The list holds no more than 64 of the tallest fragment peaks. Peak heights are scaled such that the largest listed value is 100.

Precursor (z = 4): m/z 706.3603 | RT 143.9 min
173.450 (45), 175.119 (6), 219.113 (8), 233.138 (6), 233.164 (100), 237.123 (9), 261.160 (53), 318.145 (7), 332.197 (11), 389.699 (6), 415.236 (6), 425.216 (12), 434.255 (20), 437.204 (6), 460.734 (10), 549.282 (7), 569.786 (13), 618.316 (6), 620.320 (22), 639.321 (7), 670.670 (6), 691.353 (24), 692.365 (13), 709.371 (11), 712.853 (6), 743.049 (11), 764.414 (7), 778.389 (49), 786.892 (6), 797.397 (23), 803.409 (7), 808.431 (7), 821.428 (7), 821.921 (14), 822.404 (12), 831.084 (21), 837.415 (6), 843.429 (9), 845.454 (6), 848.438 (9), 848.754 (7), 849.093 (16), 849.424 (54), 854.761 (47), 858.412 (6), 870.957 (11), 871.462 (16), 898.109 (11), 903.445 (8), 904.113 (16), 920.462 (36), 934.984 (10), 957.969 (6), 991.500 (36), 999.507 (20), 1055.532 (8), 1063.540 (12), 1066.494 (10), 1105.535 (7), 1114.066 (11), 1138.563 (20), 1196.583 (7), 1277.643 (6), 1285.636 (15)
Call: IFATYTQEQVDKIFFAAASAADKMR
Conf.: 0.99
Formula: C128H196N32O38S; Precursor mass error: +0.4 ppm; Intensity explained: 73%; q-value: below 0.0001; Stretches of unproven order: I1-F2, D11-K12, K23-M24
Interpreted peaks: y1 (175.119), internal-FA (219.113), a2 (233.164), b2 (261.160), b3 (332.197), y7(2+) (389.699), b4-H2O (415.236), y8(2+) (425.216), y3 (434.255), internal-ATYT (437.204), y9(2+) (460.734), y4 (549.282), y11(2+) (569.786), y5 (620.320), y6 (691.353), y19(3+) (709.371), b12(2+) (712.853), y20(3+) (743.049), y7 (778.389), y21(3+) (797.397), y15(2+) (821.428), y22(3+) (831.084), y8 (849.424), y23(3+) (854.761), y16(2+) (870.957), y16(2+) iso1 (871.462), y9-NH3 (903.445), y9 (920.462), y17(2+) (934.984), y10 (991.500), y18(2+) (999.507), y19(2+) (1063.540), y20-NH3(2+) (1105.535), y20(2+) (1114.066), y11 (1138.563), y12 (1285.636)

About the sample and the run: The sample: material: cell lysate; treatment: vehicle (DMSO); time: 4 h. Cleavage enzyme: trypsin. Measured on Orbitrap Fusion.